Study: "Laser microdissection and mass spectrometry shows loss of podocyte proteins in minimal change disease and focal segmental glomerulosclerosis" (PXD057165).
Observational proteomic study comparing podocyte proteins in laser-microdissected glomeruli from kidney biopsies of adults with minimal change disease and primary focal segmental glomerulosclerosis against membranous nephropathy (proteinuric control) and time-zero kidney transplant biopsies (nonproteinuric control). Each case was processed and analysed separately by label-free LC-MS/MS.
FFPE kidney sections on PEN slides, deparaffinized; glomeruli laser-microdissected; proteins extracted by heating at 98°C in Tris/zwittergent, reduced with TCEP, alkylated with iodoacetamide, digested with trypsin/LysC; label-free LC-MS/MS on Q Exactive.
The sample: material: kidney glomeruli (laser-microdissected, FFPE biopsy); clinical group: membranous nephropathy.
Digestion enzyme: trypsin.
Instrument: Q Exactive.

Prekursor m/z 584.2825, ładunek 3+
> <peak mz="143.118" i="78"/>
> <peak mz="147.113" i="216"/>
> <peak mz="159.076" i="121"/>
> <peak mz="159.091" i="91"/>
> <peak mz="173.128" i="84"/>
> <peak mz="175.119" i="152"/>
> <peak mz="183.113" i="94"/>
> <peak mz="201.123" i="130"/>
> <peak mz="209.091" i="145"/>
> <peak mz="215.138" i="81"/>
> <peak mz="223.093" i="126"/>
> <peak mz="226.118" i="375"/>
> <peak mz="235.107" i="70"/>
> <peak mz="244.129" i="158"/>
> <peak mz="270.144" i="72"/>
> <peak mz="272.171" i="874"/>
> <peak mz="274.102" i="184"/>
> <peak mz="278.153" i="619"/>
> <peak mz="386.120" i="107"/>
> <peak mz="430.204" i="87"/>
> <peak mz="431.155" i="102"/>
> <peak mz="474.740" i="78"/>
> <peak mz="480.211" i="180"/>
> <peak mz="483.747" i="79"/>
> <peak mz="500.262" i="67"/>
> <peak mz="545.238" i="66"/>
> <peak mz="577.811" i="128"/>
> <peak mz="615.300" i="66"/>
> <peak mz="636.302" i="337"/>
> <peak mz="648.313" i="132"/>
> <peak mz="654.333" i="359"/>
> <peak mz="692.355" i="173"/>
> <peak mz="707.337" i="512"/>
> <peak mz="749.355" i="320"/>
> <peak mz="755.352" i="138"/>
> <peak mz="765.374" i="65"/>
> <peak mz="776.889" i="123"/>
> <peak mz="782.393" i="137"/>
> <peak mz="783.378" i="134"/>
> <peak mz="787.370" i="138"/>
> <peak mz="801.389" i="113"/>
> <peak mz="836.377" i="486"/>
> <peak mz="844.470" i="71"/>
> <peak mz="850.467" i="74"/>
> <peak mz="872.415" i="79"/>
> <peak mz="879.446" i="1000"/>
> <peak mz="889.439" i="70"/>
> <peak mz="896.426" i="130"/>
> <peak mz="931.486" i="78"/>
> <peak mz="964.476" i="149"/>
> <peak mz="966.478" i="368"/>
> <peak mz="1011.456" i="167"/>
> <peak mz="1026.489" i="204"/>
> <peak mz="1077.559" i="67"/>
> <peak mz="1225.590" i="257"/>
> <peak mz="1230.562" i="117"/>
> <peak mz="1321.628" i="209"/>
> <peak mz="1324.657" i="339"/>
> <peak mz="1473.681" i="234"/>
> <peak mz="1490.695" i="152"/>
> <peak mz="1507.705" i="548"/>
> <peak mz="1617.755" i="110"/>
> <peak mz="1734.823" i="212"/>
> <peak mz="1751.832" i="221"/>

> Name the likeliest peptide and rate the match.
1. DKWDELKEAGVSDMK	99%

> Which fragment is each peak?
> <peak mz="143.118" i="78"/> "unassigned"
> <peak mz="147.113" i="216"/> "y1"
> <peak mz="159.076" i="121"/> "unassigned"
> <peak mz="159.091" i="91"/> "immonium W"
> <peak mz="173.128" i="84"/> "unassigned"
> <peak mz="175.119" i="152"/> "unassigned"
> <peak mz="183.113" i="94"/> "unassigned"
> <peak mz="201.123" i="130"/> "unassigned"
> <peak mz="209.091" i="145"/> "unassigned"
> <peak mz="215.138" i="81"/> "unassigned"
> <peak mz="223.093" i="126"/> "unassigned"
> <peak mz="226.118" i="375"/> "b2-H2O"
> <peak mz="235.107" i="70"/> "unassigned"
> <peak mz="244.129" i="158"/> "b2"
> <peak mz="270.144" i="72"/> "unassigned"
> <peak mz="272.171" i="874"/> "unassigned"
> <peak mz="274.102" i="184"/> "unassigned"
> <peak mz="278.153" i="619"/> "y2"
> <peak mz="386.120" i="107"/> "unassigned"
> <peak mz="430.204" i="87"/> "b3"
> <peak mz="431.155" i="102"/> "internal WDE"
> <peak mz="474.740" i="78"/> "unassigned"
> <peak mz="480.211" i="180"/> "y4"
> <peak mz="483.747" i="79"/> "unassigned"
> <peak mz="500.262" i="67"/> "unassigned"
> <peak mz="545.238" i="66"/> "b4"
> <peak mz="577.811" i="128"/> "unassigned"
> <peak mz="615.300" i="66"/> "unassigned"
> <peak mz="636.302" i="337"/> "y6"
> <peak mz="648.313" i="132"/> "unassigned"
> <peak mz="654.333" i="359"/> "unassigned"
> <peak mz="692.355" i="173"/> "unassigned"
> <peak mz="707.337" i="512"/> "y7"
> <peak mz="749.355" i="320"/> "unassigned"
> <peak mz="755.352" i="138"/> "unassigned"
> <peak mz="765.374" i="65"/> "unassigned"
> <peak mz="776.889" i="123"/> "unassigned"
> <peak mz="782.393" i="137"/> "unassigned"
> <peak mz="783.378" i="134"/> "unassigned"
> <peak mz="787.370" i="138"/> "unassigned"
> <peak mz="801.389" i="113"/> "unassigned"
> <peak mz="836.377" i="486"/> "y8"
> <peak mz="844.470" i="71"/> "unassigned"
> <peak mz="850.467" i="74"/> "unassigned"
> <peak mz="872.415" i="79"/> "unassigned"
> <peak mz="879.446" i="1000"/> "unassigned"
> <peak mz="889.439" i="70"/> "unassigned"
> <peak mz="896.426" i="130"/> "unassigned"
> <peak mz="931.486" i="78"/> "unassigned"
> <peak mz="964.476" i="149"/> "y9"
> <peak mz="966.478" i="368"/> "unassigned"
> <peak mz="1011.456" i="167"/> "unassigned"
> <peak mz="1026.489" i="204"/> "b8-H2O"
> <peak mz="1077.559" i="67"/> "y10"
> <peak mz="1225.590" i="257"/> "unassigned"
> <peak mz="1230.562" i="117"/> "unassigned"
> <peak mz="1321.628" i="209"/> "y12"
> <peak mz="1324.657" i="339"/> "unassigned"
> <peak mz="1473.681" i="234"/> "b13"
> <peak mz="1490.695" i="152"/> "unassigned"
> <peak mz="1507.705" i="548"/> "y13"
> <peak mz="1617.755" i="110"/> "unassigned"
> <peak mz="1734.823" i="212"/> "unassigned"
> <peak mz="1751.832" i="221"/> "unassigned"

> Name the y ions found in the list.
y1, y2, y4, y6, y7, y8, y9, y10, y12 and y13.

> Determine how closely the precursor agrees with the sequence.
Theory gives m/z 584.2821; the error is then +0.8 ppm.

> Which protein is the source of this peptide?
Podocalyxin (PODXL, O00592), residues 430 to 444.